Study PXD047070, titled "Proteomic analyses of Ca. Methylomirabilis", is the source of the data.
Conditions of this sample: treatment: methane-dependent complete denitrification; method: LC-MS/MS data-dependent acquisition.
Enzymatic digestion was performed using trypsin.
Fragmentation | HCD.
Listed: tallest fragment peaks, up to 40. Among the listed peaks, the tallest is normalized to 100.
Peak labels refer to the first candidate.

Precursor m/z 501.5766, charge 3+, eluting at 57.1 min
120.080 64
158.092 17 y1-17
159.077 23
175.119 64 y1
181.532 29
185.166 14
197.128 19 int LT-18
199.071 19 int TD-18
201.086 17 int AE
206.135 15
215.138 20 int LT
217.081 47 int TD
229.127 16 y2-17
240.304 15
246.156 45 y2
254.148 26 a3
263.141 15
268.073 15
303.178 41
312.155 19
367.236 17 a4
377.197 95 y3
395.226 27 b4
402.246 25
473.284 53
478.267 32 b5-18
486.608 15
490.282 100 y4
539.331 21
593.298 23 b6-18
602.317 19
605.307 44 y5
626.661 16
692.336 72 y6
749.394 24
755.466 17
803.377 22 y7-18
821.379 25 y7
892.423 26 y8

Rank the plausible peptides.
[Gln->pyro-Glu]-QGILTDAESDLMAR 0.99